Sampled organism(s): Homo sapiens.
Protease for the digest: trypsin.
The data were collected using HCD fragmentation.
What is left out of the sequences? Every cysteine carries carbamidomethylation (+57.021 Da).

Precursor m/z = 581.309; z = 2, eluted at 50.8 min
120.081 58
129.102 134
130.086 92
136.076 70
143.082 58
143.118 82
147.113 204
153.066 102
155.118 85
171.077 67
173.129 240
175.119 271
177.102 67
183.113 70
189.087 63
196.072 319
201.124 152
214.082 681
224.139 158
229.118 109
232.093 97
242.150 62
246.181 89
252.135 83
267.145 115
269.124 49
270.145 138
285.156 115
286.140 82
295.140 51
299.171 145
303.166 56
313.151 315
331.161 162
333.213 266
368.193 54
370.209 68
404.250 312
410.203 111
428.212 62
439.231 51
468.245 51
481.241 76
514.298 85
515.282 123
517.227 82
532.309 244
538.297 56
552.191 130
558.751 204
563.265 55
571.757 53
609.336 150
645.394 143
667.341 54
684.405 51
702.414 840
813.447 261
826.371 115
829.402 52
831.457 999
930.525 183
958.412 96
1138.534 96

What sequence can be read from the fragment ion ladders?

A precursor at m/z 581.309 with charge 2+ means a neutral mass of 1160.603 Da.

y-ion series, C-terminus onward, starting at 19.018 (water plus a proton):
y1 147.113: +128.095 = K
y2 246.181: +99.068 = V
y3 333.213: +87.032 = S
y4 404.250: +71.037 = A
y5 532.309: +128.059 = Q
y6 645.394: +113.085 = L/I
y7 702.414: +57.020 = G
y8 831.457: +129.043 = E
y9 930.525: +99.068 = V
What remains between the final y ion and the whole peptide (MH+)? 231.09 = a gap, perhaps A + C(+57.02)

The b ions, taken from the N-terminus, build up from a proton (1.007):
b2 232.093: +231.086 = a gap, perhaps A + C(+57.02)
b3 331.161: +99.068 = V
b? 517.227: +186.066 = a gap, perhaps W, or A + D, or E + G
b? 829.402: +312.175 = a gap (residues unknown)
Step from the final b ion to the whole peptide (MH+ - H2O): 314.20 = a gap (residues unknown)

Sequence with mass gaps: (231.086 Da)VEGLQASVK. Any L could be I.

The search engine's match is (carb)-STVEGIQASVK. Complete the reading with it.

231.086: (carb)-ST, 231.086 by calculation
The peptide's calculated mass is 1160.604 Da.

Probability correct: 99%
Peak labels:
| m/z | ion |
|---|---|
| 129.102 | y1-H2O |
| 130.086 | y1-NH3 |
| 147.113 | y1 |
| 173.129 | int(TV-CO) |
| 183.113 | int(TV-H2O) |
| 201.124 | int(TV) |
| 214.082 | b2-H2O |
| 229.118 | int(VE) |
| 232.093 | b2 |
| 242.150 | int(IQ) |
| 246.181 | y2 |
| 286.140 | int(VEG) |
| 299.171 | int(GIQ) |
| 303.166 | a3 |
| 313.151 | b3-H2O |
| 331.161 | b3 |
| 333.213 | y3 |
| 370.209 | int(GIQA) |
| 404.250 | y4 |
| 428.212 | int(EGIQ) |
| 514.298 | y5-H2O |
| 515.282 | y5-NH3 |
| 517.227 | b5 |
| 532.309 | y5 |
| 645.394 | y6 |
| 684.405 | y7-H2O |
| 702.414 | y7 |
| 813.447 | y8-H2O |
| 829.402 | b8 |
| 831.457 | y8 |
| 930.525 | y9 |